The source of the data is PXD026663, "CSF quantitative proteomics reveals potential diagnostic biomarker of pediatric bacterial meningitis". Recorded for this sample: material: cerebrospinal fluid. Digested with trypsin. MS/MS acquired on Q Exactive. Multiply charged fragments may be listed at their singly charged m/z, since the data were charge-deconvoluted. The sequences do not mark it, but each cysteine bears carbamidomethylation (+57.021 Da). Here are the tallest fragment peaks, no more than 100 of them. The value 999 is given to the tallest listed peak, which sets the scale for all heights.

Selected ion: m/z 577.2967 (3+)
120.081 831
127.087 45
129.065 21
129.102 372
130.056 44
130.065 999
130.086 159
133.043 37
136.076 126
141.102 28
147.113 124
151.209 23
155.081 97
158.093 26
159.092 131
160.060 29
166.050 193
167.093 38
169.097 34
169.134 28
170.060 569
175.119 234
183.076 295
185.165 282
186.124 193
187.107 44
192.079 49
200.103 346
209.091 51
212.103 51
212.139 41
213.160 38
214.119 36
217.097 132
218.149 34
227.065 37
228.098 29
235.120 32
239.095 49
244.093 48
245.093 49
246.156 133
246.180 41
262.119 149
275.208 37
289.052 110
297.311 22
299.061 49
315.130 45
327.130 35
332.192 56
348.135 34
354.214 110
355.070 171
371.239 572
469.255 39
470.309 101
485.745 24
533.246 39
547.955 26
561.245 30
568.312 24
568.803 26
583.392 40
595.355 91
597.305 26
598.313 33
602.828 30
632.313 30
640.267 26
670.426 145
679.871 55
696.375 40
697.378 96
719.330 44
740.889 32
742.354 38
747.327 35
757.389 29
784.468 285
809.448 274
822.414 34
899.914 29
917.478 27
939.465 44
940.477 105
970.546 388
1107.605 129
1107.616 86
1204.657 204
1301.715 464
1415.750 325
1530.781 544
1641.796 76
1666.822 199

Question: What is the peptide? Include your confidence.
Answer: AQDGGPPHWNSLVPVR (almost certain)

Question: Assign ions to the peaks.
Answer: y1 = 175.119, y3 = 371.239, y3²⁺ = 186.124, y4 = 470.309, y5 = 583.392, y6 = 670.426, y7 = 784.468, y8 = 970.546, y9 = 1107.605, y10 = 1204.657, y10²⁺ = 602.828, y11 = 1301.715, y12²⁺ = 679.871, y13 = 1415.750, y14 = 1530.781, b2 = 200.103, b3 = 315.130, y1-NH3 = 158.093, y3-NH3 = 354.214, b2-NH3 = 183.076, internal GP-CO = 127.087, internal GP = 155.081, internal LV-CO = 185.165, internal GGP = 212.103, internal LV = 213.160, internal PH = 235.120, internal QD = 244.093, internal DGGP = 327.130, internal PPHWNS = 719.330, immonium W = 159.092